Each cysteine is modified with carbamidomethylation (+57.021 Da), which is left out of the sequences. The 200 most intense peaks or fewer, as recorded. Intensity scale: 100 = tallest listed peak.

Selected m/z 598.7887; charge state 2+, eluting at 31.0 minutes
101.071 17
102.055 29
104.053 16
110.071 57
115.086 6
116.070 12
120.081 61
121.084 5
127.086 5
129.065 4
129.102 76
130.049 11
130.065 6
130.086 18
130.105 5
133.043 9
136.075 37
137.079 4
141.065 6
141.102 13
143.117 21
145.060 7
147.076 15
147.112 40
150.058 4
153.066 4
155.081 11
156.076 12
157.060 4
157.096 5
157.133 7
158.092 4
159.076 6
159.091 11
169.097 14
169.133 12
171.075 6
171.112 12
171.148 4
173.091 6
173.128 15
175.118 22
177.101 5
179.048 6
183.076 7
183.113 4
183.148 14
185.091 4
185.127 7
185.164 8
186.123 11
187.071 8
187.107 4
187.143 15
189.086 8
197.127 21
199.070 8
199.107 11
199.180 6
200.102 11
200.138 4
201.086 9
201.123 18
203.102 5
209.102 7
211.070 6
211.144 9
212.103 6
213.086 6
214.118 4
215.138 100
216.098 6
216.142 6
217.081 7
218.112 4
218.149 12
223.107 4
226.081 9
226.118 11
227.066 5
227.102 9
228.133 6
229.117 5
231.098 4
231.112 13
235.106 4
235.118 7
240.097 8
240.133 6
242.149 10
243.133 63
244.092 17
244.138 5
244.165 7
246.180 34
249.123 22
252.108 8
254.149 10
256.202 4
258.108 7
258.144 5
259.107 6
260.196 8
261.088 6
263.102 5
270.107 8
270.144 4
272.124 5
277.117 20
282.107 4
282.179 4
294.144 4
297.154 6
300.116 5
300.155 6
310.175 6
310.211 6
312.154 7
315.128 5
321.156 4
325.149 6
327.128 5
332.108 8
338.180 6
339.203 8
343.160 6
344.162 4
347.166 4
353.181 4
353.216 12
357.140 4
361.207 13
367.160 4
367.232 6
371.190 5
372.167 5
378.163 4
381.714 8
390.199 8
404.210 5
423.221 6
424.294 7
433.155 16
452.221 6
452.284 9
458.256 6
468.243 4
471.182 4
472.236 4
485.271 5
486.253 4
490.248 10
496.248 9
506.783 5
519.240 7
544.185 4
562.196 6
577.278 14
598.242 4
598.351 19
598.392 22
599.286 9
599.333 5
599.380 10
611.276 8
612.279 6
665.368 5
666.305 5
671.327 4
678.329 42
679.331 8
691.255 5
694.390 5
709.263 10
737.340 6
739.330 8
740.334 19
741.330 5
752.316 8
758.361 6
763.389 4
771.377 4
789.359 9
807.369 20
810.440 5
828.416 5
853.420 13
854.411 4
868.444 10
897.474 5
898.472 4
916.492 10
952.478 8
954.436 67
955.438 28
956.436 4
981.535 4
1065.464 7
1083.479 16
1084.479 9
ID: IEFETSEDVK, 99%
Modifications: none; Share of listed intensity explained: 35%; Backbone bonds with an ion: 9 of 9; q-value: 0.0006; From protein: RNA helicase (LOC116302716, A0A6P8IMB1); Residues: 23-32; Neutral mass: 1195.563 Da; Residues the ladder does not order: none
Annotated peaks:
102.06 → immonium E
120.08 → immonium F
121.08 → immonium F 13C
129.10 → y1-H2O
130.09 → y1-NH3
147.11 → y1
215.14 → a2
216.14 → a2 13C
243.13 → b2
244.14 → b2 13C
246.18 → y2
332.11 → internal-SED
361.21 → y3
378.16 → internal-FET
390.20 → b3
433.16 → internal-TSED
472.24 → y4-H2O
490.25 → y4
519.24 → b4
577.28 → y5
678.33 → y6
679.33 → y6 13C
789.36 → y7-H2O
807.37 → y7
954.44 → y8
955.44 → y8 13C
956.44 → y8 13C2
1065.46 → y9-H2O
1083.48 → y9
1084.48 → y9 13C

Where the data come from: Derived from Actinia fragacea. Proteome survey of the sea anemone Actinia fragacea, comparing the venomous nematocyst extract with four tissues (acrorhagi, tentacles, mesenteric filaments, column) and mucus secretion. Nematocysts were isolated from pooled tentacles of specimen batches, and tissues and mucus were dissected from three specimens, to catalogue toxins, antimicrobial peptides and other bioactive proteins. The peptides come from proteins digested with trypsin. Measurements were performed with Q Exactive HF as the instrument.